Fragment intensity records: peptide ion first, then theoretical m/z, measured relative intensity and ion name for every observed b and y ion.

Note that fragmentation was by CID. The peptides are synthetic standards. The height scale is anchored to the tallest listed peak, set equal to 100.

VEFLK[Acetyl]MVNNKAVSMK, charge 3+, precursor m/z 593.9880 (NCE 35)
<pre>
229.118 [10] (b2)
376.187 [2] (b3)
446.239 [4] (y8²⁺)
489.271 [2] (b4)
495.774 [2] (y9²⁺)
502.268 [1] (b8²⁺)
535.291 [1] (y5)
561.294 [6] (y10²⁺)
646.347 [12] (y11²⁺)
659.376 [1] (b5)
702.889 [12] (y12²⁺)
708.389 [2] (b12²⁺)
776.423 [100] (y13²⁺)
777.429 [21] (y7)
790.417 [2] (b6)
817.426 [1] (b14²⁺)
840.944 [10] (y14²⁺)
889.485 [1] (b7)
</pre>

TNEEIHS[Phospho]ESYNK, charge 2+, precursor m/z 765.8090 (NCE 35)
<pre>
216.098 [4] (b2)
261.156 [27] (y2)
345.140 [27] (b3)
362.667 [2] (b6²⁺)
424.219 [31] (y3)
446.166 [3] (b7²⁺)
472.679 [6] (y7²⁺)
474.183 [45] (b4)
511.251 [90] (y4)
529.221 [6] (y8²⁺)
554.203 [3] (b9²⁺)
587.267 [38] (b5)
593.742 [4] (y9²⁺)
640.294 [52] (y5)
658.264 [40] (y10²⁺)
692.756 [12] (b11²⁺)
715.285 [24] (y11²⁺)
724.326 [100] (b6)
807.292 [72] (y6)
891.324 [8] (b7)
944.351 [65] (y7)
1020.367 [21] (b8)
1057.435 [39] (y8)
1107.399 [15] (b9)
1186.478 [13] (y9)
1270.462 [20] (b10)
1315.520 [4] (y10)
1384.505 [31] (b11)
</pre>

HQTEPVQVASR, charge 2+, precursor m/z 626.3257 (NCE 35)
<pre>
262.151 [2] (y2)
266.125 [27] (b2)
333.188 [8] (y3)
367.172 [5] (b3)
378.722 [7] (y7²⁺)
410.701 [2] (b7²⁺)
432.257 [8] (y4)
443.243 [1] (y8²⁺)
460.235 [2] (b8²⁺)
493.767 [3] (y9²⁺)
495.754 [3] (b9²⁺)
496.215 [19] (b4)
539.270 [2] (b10²⁺)
557.796 [14] (y10²⁺)
560.315 [14] (y5)
593.268 [12] (b5)
659.383 [5] (y6)
692.336 [3] (b6)
756.436 [51] (y7)
820.395 [6] (b7)
885.479 [22] (y8)
919.463 [3] (b8)
986.527 [100] (y9)
990.500 [2] (b9)
1114.585 [14] (y10)
</pre>